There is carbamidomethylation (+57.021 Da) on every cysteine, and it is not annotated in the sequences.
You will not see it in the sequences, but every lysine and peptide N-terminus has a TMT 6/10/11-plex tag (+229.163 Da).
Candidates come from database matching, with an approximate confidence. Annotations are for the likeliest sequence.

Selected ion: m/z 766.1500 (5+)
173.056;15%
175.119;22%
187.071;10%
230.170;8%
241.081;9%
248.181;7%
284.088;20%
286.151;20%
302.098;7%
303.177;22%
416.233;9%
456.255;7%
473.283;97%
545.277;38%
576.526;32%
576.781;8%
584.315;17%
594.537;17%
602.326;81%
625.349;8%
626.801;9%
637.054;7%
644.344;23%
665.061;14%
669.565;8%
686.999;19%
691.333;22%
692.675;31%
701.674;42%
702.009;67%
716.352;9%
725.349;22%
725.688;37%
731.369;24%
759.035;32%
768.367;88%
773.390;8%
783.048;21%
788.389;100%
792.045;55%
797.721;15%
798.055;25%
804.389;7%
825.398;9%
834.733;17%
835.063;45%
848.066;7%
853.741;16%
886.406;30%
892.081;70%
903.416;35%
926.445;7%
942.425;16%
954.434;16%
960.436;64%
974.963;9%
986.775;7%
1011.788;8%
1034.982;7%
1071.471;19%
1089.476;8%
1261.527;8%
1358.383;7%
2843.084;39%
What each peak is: {"175.119": "y1+", "303.177": "y2+", "473.283": "y4+", "602.326": "y5+", "731.369": "y6+", "788.389": "y7+", "903.416": "y8+", "960.436": "y9+", "1089.476": "y10+", "1261.527": "y12+", "416.233": "b2+", "545.277": "b3+", "644.344": "b4+", "773.390": "b5+", "286.151": "y2-NH3+", "456.255": "y4-NH3+", "584.315": "y5-H2O+", "942.425": "y9-H2O+", "1071.471": "y10-H2O+", "173.056": "internal GD", "187.071": "internal EG", "284.088": "internal GDE-H2O", "302.098": "internal GDE", "230.170": "cleaved tag"}
Peptide matches:
  GEEVEGAGWM(+15.99)PGREPTTHAEAQGDEGDGEEGLQR	probable
Modifications: oxidation on M10; Molecular formula: C154[13C]4H241N46[15N]O62S; Theoretical neutral mass: 3825.6975 Da; Explained intensity: 43%; Bond coverage: 14 of 33; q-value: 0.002; Source protein: Protein AHNAK2 (AHNAK2, Q8IVF2); Protein positions: 529-562; Taxon: Homo sapiens

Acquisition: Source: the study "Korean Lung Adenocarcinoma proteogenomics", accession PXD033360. Species of origin: Homo sapiens. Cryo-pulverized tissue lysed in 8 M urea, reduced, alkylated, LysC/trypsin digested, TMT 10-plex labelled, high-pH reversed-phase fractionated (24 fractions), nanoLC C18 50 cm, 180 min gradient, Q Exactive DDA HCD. Conditions of this sample: material: lung tissue; clinical group: never-smoker lung adenocarcinoma without EGFR or ALK alteration; extract: tryptic peptides, high-pH reversed-phase fraction, global proteome; fraction: 21. Digest: trypsin. MS instrument: Q Exactive | fragmentation: HCD.